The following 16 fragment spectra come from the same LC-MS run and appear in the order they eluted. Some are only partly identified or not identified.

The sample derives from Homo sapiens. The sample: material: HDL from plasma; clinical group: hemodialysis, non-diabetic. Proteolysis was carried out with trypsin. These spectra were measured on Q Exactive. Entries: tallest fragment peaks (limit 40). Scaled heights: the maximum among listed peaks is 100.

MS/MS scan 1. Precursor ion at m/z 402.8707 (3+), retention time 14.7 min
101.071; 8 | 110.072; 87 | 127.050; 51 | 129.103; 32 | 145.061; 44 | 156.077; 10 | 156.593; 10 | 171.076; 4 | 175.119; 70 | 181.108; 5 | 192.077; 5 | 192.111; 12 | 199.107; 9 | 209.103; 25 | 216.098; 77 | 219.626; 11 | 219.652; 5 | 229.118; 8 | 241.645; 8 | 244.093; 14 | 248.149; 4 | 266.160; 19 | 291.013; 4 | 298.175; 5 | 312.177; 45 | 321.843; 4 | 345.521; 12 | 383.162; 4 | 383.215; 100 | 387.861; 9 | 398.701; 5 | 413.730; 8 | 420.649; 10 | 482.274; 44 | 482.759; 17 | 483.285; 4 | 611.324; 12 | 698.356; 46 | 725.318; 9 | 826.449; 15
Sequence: (+57.02)-DAHKSEVAHR
Chance of being right: 0.60
Also possible: D(+57.02)AHKSEVAHR - 0.10
Too few site-determining ions to place the modification firmly.
Neutral mass: 1205.590 Da
Labelled peaks (first sequence): 110.072 Imm-H | 145.061 a1 | 156.593 y2 2+ | 175.119 y1 | 181.108 int AH-CO | 192.111 y3 2+ | 209.103 int AH | 216.098 a2 | 229.118 int EV | 241.645 y4 2+ | 244.093 b2 | 266.160 int HK | 312.177 y2 | 321.843 y8 3+ | 345.521 y9 3+ | 383.215 y3 | 413.730 y7 2+ | 611.324 y5 | 698.356 y6 | 725.318 b6 | 826.449 y7

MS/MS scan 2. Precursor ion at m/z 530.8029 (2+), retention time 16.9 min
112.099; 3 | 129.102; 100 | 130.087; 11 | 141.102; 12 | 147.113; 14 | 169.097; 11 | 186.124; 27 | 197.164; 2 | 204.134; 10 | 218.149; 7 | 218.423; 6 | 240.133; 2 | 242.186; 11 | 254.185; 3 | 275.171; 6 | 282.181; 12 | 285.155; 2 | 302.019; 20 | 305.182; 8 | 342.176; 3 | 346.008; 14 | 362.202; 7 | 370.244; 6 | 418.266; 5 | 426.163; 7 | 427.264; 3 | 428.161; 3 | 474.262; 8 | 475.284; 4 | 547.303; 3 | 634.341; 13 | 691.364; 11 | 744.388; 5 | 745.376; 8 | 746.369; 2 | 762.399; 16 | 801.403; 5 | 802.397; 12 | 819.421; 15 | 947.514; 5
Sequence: IK(+57.02)QSELSAK
Chance of being right: 0.50
Also possible: IKQSE(+57.02)LSAK - 0.20
Too few site-determining ions to place the modification firmly.
Neutral mass: 1059.591 Da
Labelled peaks (first sequence): 129.102 y1-H2O | 130.087 y1-NH3 | 147.113 y1 | 218.149 y2 | 282.181 b2-NH3 | 305.182 y3 | 418.266 y4 | 427.264 b3 | 474.262 y8 2+ | 547.303 y5 | 634.341 y6 | 744.388 y7-H2O | 745.376 y7-NH3 | 762.399 y7 | 947.514 y8

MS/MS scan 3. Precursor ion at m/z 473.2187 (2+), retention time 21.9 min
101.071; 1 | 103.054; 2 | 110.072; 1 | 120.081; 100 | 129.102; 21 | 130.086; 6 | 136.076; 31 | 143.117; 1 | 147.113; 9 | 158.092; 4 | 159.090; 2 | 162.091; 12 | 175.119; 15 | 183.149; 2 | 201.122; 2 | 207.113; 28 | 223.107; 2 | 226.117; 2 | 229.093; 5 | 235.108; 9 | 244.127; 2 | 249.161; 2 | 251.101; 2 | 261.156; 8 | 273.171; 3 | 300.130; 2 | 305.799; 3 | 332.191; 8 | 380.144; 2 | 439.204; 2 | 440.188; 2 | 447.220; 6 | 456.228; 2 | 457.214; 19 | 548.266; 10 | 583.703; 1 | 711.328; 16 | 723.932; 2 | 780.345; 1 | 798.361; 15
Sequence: FSYTDANK
Chance of being right: 0.99
Calculated monoisotopic mass: 944.4240 Da
Matched intensity: 76%
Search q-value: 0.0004
Neutral mass: 944.423 Da
Specificity: one end was not made by the enzyme
Stretches of unproven order: none
Labelled peaks: 120.081 Imm-F | 129.102 y1-H2O | 130.086 y1-NH3 | 136.076 Imm-Y | 147.113 y1 | 207.113 a2 | 223.107 int SY-CO | 235.108 b2 | 244.127 y2-NH3 | 251.101 int SY | 261.156 y2 | 332.191 y3 | 380.144 int YTD | 447.220 y4 | 548.266 y5 | 711.328 y6 | 780.345 y7-H2O | 798.361 y7

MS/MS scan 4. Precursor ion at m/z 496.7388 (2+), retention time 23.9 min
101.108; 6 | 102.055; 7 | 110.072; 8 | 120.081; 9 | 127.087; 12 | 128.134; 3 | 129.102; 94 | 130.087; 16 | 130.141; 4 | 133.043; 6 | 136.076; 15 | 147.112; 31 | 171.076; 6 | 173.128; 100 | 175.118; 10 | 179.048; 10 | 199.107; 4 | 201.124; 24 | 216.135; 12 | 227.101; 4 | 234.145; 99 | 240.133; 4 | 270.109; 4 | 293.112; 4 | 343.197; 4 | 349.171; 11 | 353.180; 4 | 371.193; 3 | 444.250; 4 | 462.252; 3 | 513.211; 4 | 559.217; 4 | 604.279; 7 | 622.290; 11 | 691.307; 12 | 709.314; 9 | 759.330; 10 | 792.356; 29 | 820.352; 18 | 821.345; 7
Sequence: SLTS(-18.01)C(+57.02)LDSK
Chance of being right: 0.45
Also possible: SLT(-18.01)SC(+57.02)LDSK - 0.45
Too few site-determining ions to place the modification firmly.
Neutral mass: 991.463 Da
Labelled peaks (first sequence): 101.108 Imm-K | 129.102 y1-H2O | 130.087 y1-NH3 | 133.043 Imm-C(cam) | 147.112 y1 | 171.076 int TS(-18.01) | 173.128 a2 | 201.124 b2 | 216.135 y2-H2O | 234.145 y2 | 343.197 a4 | 349.171 y3 | 353.180 b4-H2O | 371.193 b4 | 444.250 y4-H2O | 462.252 y4 | 513.211 b5-H2O | 604.279 y5-H2O | 622.290 y5 | 691.307 y6 | 759.330 b7 | 792.356 y7

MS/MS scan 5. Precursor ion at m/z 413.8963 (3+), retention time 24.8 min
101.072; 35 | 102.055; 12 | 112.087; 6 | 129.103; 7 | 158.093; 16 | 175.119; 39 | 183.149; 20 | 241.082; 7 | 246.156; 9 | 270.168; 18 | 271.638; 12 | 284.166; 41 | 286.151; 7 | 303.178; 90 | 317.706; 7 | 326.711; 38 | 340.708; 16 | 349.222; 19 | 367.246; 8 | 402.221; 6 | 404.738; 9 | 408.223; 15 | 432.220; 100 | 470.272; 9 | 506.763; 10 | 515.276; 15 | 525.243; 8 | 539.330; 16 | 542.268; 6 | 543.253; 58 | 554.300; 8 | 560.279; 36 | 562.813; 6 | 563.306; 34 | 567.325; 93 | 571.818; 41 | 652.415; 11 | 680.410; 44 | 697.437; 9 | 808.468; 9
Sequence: PLRAELQEGAR
Chance of being right: 0.90
Calculated monoisotopic mass: 1238.6731 Da
Matched intensity: 87%
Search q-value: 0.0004
Neutral mass: 1238.667 Da
Specificity: one end was not made by the enzyme
Stretches of unproven order: A4-E5
Labelled peaks: 101.072 Imm-Q | 102.055 Imm-E | 112.087 Imm-R-NH3 | 158.093 y1-NH3 | 175.119 y1 | 183.149 a2 | 246.156 y2 | 271.638 y5-H2O 2+ | 284.166 b5 2+ | 286.151 y3-NH3 | 303.178 y3 | 340.708 b6 2+ | 367.246 b3 | 404.738 b7 2+ | 408.223 p-NH3 3+ | 432.220 y4 | 470.272 int LRAE | 506.763 y9-NH3 2+ | 515.276 y9 2+ | 539.330 a5 | 542.268 y5-H2O | 543.253 y5-NH3 | 560.279 y5 | 562.813 y10-H2O 2+ | 563.306 y10-NH3 2+ | 567.325 b5 | 571.818 y10 2+ | 652.415 a6 | 680.410 b6 | 808.468 b7

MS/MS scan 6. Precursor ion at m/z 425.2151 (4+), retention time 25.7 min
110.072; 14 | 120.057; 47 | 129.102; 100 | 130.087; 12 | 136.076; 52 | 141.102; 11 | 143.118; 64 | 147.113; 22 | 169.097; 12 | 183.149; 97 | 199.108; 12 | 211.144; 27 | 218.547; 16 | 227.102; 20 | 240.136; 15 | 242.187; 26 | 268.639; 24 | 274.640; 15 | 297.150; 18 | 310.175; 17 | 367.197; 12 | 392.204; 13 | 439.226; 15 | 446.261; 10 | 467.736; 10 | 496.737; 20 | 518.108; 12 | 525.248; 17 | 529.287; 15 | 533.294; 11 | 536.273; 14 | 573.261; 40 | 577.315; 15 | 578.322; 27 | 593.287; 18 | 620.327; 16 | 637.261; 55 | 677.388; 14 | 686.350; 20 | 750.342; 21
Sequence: DPNH(+57.02)FRPAGLPEKY
Chance of being right: 0.20
Also possible: (+57.02)-DPNHFRPAGLPEKY - 0.10
Too few site-determining ions to place the modification firmly.
Neutral mass: 1696.831 Da
Labelled peaks (first sequence): 110.072 Imm-H | 136.076 Imm-Y | 268.639 y4 2+ | 310.175 y2 | 496.737 b8 2+ | 525.248 b9 2+ | 536.273 y4 | 686.350 y11 2+

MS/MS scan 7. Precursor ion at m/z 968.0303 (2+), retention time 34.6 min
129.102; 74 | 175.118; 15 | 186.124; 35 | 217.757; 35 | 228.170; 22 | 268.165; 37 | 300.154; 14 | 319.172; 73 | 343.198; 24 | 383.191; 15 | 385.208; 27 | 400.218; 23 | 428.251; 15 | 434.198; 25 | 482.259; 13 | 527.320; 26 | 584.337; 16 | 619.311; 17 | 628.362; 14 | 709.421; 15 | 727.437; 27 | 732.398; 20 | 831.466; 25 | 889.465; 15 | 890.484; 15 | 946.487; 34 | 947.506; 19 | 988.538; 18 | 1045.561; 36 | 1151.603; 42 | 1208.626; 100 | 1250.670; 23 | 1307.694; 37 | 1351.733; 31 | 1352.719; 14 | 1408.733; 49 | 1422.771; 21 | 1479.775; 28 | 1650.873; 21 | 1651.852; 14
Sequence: not identified
Neutral mass: 1934.046 Da

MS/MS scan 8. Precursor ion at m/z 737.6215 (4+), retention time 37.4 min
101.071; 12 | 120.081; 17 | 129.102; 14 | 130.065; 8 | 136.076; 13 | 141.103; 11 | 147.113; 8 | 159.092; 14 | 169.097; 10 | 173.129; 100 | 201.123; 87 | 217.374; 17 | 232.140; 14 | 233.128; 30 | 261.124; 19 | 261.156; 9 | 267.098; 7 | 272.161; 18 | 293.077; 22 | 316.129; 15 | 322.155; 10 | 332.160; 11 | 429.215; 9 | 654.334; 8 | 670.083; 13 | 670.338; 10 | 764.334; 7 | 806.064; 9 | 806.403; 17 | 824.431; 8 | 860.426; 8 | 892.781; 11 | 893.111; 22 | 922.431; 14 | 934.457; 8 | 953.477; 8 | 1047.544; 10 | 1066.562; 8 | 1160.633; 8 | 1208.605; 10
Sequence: SLAPYAQDTQEKLNH(+57.02)QLEGLTFQMK
Chance of being right: 0.15
Also possible: SLAPYAQDTQEK(+57.02)LNHQLEGLTFQMK - 0.10; SLAPYAQDTQE(+57.02)KLNHQLEGLTFQMK - 0.05
Too few site-determining ions to place the modification firmly.
Neutral mass: 2946.457 Da
Labelled peaks (first sequence): 101.071 Imm-Q | 120.081 Imm-F | 129.102 y1-H2O | 136.076 Imm-Y | 141.103 int AP-CO | 147.113 y1 | 169.097 int AP | 173.129 a2 | 201.123 b2 | 261.124 y2-NH3 | 272.161 b3 | 332.160 int APY | 654.334 y5 | 806.064 y20 3+ | 806.403 y20 3+ iso1 | 824.431 y7 | 860.426 y21 3+ | 892.781 y22 3+ | 893.111 y22 3+ iso1 | 934.457 b24 3+ | 953.477 y8 | 1066.562 y9 | 1208.605 y20 2+

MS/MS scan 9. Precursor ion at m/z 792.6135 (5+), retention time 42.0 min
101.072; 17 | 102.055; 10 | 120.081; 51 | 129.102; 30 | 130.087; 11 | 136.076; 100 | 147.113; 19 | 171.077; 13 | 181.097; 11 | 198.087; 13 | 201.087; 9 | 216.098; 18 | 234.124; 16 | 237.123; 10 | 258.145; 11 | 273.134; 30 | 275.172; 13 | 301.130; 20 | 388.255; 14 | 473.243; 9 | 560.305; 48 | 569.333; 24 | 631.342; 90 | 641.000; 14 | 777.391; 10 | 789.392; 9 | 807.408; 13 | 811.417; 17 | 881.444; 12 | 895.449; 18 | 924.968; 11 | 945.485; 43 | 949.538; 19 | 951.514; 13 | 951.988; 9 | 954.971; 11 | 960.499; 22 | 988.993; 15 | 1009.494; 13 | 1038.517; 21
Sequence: EAVEHLQKSELTQQLNALFQDKLGEVNTYAGDLQK as its M+1 isotope
Chance of being right: 0.90
Calculated monoisotopic mass: 3957.0120 Da
Matched intensity: 69%
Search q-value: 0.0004
Neutral mass: 3958.031 Da (M+1 peak)
Stretches of unproven order: E1-A2, V3-Q7, K8-Q14, L15-N16, L18-V26, T28-Y29, G31-D32
Labelled peaks: 101.072 Imm-Q | 102.055 a1 | 120.081 Imm-F | 129.102 y1-H2O | 130.087 y1-NH3 | 136.076 Imm-Y | 147.113 y1 | 198.087 int NT-H2O | 201.087 b2 | 216.098 int NT | 258.145 y2-NH3 | 275.172 y2 | 388.255 y3 | 560.305 y5 | 631.342 y6 | 789.392 b7-H2O | 807.408 b7 | 811.417 b14 2+ | 881.444 y16-NH3 2+ | 895.449 y8 | 924.968 b16 2+ | 951.988 b17-NH3 2+ | 954.971 y17-NH3 2+ | 960.499 b17 2+ | 1009.494 y9

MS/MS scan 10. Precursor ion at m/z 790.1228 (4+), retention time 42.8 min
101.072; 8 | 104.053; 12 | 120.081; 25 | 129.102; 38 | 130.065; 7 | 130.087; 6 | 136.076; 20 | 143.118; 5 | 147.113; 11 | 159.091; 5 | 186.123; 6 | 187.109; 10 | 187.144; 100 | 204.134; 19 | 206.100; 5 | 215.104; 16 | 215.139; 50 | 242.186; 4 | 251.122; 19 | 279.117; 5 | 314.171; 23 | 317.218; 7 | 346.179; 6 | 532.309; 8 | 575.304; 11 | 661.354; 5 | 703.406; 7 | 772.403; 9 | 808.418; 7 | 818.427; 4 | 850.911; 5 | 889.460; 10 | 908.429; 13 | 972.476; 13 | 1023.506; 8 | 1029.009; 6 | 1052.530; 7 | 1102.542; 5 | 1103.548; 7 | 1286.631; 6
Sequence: TLMFGSYLDDEKN(+0.98)WGLSFYADKPETTK
Chance of being right: 0.70
Neutral mass: 3156.462 Da
Labelled peaks: 104.053 Imm-M | 120.081 Imm-F | 129.102 y1-H2O | 130.087 y1-NH3 | 136.076 Imm-Y | 147.113 y1 | 159.091 Imm-W | 187.144 a2 | 215.139 b2 | 251.122 int MF-CO | 279.117 int MF | 346.179 b3 | 575.304 y5 | 703.406 y6 | 818.427 y7 | 889.460 y8 | 1052.530 y9 | 1286.631 y11

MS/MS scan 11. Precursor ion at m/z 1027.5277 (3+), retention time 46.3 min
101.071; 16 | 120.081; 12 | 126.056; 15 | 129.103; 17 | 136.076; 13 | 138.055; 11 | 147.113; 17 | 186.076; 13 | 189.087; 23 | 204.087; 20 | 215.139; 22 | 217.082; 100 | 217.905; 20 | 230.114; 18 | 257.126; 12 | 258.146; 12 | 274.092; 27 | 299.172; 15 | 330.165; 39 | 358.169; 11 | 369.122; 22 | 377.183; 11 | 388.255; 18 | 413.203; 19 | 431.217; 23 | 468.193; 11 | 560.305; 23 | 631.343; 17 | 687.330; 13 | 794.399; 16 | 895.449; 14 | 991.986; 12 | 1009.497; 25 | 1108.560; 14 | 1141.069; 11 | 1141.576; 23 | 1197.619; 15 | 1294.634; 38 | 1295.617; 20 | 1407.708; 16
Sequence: SELTQQLNALFQDK(+57.02)LGEVNTYAGDLQK
Chance of being right: 0.50
Also possible: SELTQQLNALFQD(+57.02)KLGEVNTYAGDLQK - 0.25
Too few site-determining ions to place the modification firmly.
Neutral mass: 3079.561 Da
Labelled peaks (first sequence): 101.071 Imm-Q | 120.081 Imm-F | 129.103 y1-H2O | 136.076 Imm-Y | 147.113 y1 | 189.087 a2 | 215.139 int LT | 217.082 b2 | 230.114 int TQ | 257.126 int QQ | 258.146 y2-NH3 | 299.172 int LNA | 330.165 b3 | 358.169 int TQQ | 388.255 y3 | 413.203 b4-H2O | 431.217 b4 | 560.305 y5 | 631.343 y6 | 687.330 b6 | 794.399 y7 | 895.449 y8 | 991.986 y17 2+ | 1009.497 y9 | 1108.560 y10 | 1141.069 y20 2+ | 1141.576 y20 2+ iso1 | 1197.619 y21 2+ | 1294.634 y12 | 1407.708 y13

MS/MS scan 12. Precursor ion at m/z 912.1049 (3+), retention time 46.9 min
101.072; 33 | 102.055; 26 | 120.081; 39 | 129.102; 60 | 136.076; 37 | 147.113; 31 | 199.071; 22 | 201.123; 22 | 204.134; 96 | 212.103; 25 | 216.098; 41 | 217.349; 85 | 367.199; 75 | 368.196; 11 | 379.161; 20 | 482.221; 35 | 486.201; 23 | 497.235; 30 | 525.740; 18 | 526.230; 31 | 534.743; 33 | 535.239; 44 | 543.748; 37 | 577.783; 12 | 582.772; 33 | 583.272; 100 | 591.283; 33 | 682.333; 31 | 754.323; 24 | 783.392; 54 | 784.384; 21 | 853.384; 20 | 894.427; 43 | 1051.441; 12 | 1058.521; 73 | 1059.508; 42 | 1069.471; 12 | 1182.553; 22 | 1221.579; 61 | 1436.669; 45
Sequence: QAK(+57.02)EPC(+57.02)VESLVSQYFQTVTDYGK
Chance of being right: 0.40
Also possible: QAKE(+57.02)PC(+57.02)VESLVSQYFQTVTDYGK - 0.25
Too few site-determining ions to place the modification firmly.
Neutral mass: 2733.293 Da
Labelled peaks (first sequence): 101.072 a1 | 102.055 Imm-E | 120.081 Imm-F | 129.102 y1-H2O | 136.076 Imm-Y | 147.113 y1 | 201.123 int SL | 204.134 y2 | 216.098 int SQ | 367.199 y3 | 368.196 b3-NH3 | 379.161 int SQY | 482.221 y4 | 486.201 int EPC(+57.02)V | 497.235 b4-NH3 | 526.230 int SQYF | 534.743 b9-H2O 2+ | 535.239 b9-NH3 2+ | 543.748 b9 2+ | 583.272 y5 | 591.283 b10-H2O 2+ | 754.323 b6-NH3 | 783.392 y7 | 853.384 b7-NH3 | 894.427 y8-NH3 | 1058.521 y9 | 1069.471 b9-NH3 | 1182.553 b10-NH3 | 1221.579 y10 | 1436.669 y12

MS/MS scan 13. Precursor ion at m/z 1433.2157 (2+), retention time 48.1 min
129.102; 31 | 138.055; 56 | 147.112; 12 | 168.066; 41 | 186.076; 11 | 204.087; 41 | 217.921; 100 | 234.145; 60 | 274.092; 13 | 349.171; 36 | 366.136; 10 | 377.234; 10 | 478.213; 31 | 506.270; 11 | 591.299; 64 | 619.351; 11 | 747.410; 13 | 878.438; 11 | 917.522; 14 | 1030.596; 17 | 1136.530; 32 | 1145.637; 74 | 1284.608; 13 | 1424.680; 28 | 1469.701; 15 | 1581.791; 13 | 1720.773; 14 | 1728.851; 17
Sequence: SRVYLQGLIDC(+57.02)YLFGNSSTVLEDSK as its M+1 isotope
Chance of being right: 0.95
Calculated monoisotopic mass: 2863.4062 Da
Matched intensity: 56%
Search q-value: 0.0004
Neutral mass: 2864.417 Da (M+1 peak)
Stretches of unproven order: S1-Y4, G7-L8, C11-L13, G15-S17, S18-V20
Labelled peaks: 129.102 y1-H2O | 147.112 y1 | 234.145 y2 | 349.171 y3 | 478.213 y4 | 506.270 b4 | 591.299 y5 | 619.351 b5 | 747.410 b6 | 878.438 y8 | 917.522 b8 | 1030.596 b9 | 1136.530 y11 | 1145.637 b10 | 1581.791 b13 | 1728.851 b14

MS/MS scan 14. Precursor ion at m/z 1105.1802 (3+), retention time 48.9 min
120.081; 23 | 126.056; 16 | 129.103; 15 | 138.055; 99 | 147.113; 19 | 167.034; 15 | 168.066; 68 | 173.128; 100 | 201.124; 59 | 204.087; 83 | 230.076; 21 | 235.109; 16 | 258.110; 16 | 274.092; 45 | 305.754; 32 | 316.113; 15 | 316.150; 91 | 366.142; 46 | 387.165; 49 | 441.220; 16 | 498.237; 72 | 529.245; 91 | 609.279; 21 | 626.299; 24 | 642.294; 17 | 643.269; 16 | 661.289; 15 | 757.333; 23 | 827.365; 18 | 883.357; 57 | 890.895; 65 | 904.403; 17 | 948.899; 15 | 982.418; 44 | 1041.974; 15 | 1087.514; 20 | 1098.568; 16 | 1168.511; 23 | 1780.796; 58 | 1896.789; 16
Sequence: SLDFNTLVDNISVDPETGDLWVGC(+57.02)HPN(-17.03)GMK
Chance of being right: 0.35
Neutral mass: 3312.519 Da
Labelled peaks: 120.081 Imm-F | 129.103 y1-H2O | 147.113 y1 | 173.128 a2 | 201.124 b2 | 230.076 int DN | 316.150 b3 | 529.245 y5 | 661.289 b6-NH3 | 883.357 y8 | 890.895 y16 2+ | 982.418 y9 | 1168.511 y10 | 1780.796 y16

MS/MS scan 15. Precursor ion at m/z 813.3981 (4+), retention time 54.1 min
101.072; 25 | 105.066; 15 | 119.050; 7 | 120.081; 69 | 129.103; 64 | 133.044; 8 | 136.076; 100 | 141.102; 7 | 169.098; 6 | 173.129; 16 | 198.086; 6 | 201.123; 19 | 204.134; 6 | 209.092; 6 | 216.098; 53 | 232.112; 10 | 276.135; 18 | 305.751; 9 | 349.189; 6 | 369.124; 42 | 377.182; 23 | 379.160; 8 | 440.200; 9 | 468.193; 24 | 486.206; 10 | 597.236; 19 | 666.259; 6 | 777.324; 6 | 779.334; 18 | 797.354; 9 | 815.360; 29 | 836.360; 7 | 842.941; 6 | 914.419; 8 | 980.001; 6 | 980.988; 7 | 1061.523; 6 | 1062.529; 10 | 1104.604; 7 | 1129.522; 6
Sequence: EPC(+57.02)VESLVSQYFQTVTDYGKDLMEK(+57.02)VK
Chance of being right: 0.10
Also possible: EPC(+57.02)VESLVSQYFQTVTDYGK(+57.02)DLMEKVK - 0.10; EPC(+57.02)VESLVSQYFQTVTDYGKDLME(+57.02)KVK - 0.05; EPC(+57.02)VESLVSQYFQTVTDYGKDLM(+57.02)EKVK - 0.05
Too few site-determining ions to place the modification firmly.
Neutral mass: 3249.563 Da
Labelled peaks (first sequence): 101.072 Imm-Q | 120.081 Imm-F | 129.103 y1-H2O | 133.044 Imm-C(cam) | 136.076 Imm-Y | 173.129 int SL-CO | 198.086 int SQ-H2O | 201.123 int SL | 209.092 b2-H2O | 216.098 int SQ | 276.135 int FQ | 349.189 int YGK | 369.124 b3-H2O | 377.182 int FQT | 379.160 int SQY | 468.193 b4-H2O | 486.206 b4 | 597.236 b5-H2O | 797.354 b7-H2O | 815.360 b7 | 914.419 b8 | 980.001 y16 2+ | 1061.523 y17 2+ | 1104.604 y9 | 1129.522 b10

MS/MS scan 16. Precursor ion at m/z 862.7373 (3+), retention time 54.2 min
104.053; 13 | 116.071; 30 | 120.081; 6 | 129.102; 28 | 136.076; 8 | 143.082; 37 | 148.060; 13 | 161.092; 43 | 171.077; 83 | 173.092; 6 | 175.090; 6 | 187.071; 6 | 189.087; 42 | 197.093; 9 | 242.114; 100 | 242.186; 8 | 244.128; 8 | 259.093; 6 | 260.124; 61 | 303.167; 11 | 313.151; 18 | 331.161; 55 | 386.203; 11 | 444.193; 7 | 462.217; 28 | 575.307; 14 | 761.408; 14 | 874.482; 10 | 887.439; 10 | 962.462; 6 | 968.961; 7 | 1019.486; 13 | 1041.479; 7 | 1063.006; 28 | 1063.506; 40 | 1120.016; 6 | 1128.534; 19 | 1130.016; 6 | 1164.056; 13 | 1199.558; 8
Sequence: STAAMSTYTGIFTDQVLSVLKGEE and a calcium ion in place of two protons (+37.947 Da), position not fixed by the fragments
Chance of being right: 0.90
Neutral mass: 2585.190 Da
Labelled peaks: 104.053 Imm-M | 120.081 Imm-F | 136.076 Imm-Y | 143.082 int AA | 148.060 y1 | 161.092 a2 | 171.077 b2-H2O | 173.092 int TA | 187.071 int GE | 189.087 b2 | 242.114 b3-H2O | 242.186 int LK | 244.128 int TAA | 259.093 y2-H2O | 260.124 b3 | 303.167 a4 | 313.151 b4-H2O | 331.161 b4 | 444.193 b5-H2O | 462.217 y4 | 575.307 y5 | 761.408 y7 | 874.482 y8 | 887.439 y16 2+ | 968.961 y17 2+ | 1019.486 y18 2+ | 1063.006 y19 2+ | 1063.506 y19 2+ iso1 | 1120.016 y20-NH3 2+ | 1128.534 y20 2+ | 1164.056 y21 2+ | 1199.558 y22 2+